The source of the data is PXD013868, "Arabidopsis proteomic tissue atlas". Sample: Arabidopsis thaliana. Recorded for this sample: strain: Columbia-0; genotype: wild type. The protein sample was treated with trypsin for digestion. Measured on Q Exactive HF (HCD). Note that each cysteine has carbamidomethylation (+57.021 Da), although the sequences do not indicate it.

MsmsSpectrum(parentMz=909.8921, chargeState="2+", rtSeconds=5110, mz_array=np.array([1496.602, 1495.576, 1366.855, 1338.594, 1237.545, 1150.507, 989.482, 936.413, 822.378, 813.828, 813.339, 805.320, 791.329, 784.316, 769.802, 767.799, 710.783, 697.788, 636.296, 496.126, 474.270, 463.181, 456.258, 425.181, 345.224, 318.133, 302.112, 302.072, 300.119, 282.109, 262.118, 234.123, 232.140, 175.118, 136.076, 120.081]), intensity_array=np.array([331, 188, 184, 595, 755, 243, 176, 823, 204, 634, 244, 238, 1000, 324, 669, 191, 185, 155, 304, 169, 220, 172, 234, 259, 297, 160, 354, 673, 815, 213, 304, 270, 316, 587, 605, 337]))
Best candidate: DTTYTSDVNWGCMIR
Probability correct: 50%
Runners-up: DTTYTSDVNWGCMLR - 50%
The sequence fits with Ile and with Leu.
Observed mass: 1817.770 Da
Marked peaks, assuming the first:
175.118 y1
636.296 y5
822.378 y6
936.413 y7
1150.507 y9
1237.545 y10
1338.594 y11
318.133 b3
300.119 b3-H2O
463.181 b4-H2O
136.076 Imm-Y